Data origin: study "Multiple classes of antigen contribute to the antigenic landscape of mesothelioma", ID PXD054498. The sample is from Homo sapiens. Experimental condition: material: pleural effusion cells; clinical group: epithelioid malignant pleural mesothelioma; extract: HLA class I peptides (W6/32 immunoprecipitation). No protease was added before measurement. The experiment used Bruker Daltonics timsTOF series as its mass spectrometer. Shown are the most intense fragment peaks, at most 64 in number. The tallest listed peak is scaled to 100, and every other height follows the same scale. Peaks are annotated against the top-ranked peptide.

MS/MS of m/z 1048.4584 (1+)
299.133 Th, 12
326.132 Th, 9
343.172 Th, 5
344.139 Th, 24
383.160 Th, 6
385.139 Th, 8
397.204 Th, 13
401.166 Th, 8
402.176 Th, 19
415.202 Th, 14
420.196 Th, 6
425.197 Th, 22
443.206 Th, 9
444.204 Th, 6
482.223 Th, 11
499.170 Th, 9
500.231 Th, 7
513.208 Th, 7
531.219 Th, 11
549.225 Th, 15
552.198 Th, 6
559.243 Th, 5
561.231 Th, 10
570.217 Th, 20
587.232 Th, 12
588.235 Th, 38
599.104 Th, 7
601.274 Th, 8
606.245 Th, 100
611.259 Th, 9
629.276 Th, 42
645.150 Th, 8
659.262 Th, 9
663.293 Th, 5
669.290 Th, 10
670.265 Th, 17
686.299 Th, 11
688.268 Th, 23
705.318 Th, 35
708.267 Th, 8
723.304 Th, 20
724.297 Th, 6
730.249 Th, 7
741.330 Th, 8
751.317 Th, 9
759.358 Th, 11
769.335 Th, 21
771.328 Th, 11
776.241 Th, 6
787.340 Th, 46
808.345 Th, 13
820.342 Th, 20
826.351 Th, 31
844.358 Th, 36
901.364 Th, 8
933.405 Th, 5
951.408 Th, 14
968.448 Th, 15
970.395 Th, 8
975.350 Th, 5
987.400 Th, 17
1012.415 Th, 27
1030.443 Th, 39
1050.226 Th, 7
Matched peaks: 420.196 is y4; 549.225 is y5 +E; 606.245 is y6 +G; 705.318 is y7 +V; 820.342 is y8 +D; 344.139 is b3 +EVD; 443.206 is b4 +V; 500.231 is b5 +G; 629.276 is b6 +E; 686.299 is b7 +G; 787.340 is b8 +T; 844.358 is b9 +G; 402.176 is y4-H2O; 531.219 is y5-H2O; 588.235 is y6-H2O; 482.223 is b5-H2O; 611.259 is b6-H2O; 769.335 is b8-H2O; 826.351 is b9-H2O; 601.274 is a6; 1030.443 is precursor-H2O; 401.166 is internal DVGE
Call: EVDVGEGTGW
Estimated probability: 99%
Other candidates: -
Monoisotopic mass: 1047.4509 Da
Precursor error: +0.2 ppm
Explained intensity: 55%
Bond coverage: 8 of 9
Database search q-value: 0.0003
From protein: E3 ubiquitin-protein ligase TRIM38 (TRIM38, O00635)
Residues: 350-359
Protein's organism: Homo sapiens
Residues the ladder does not order: E1-V2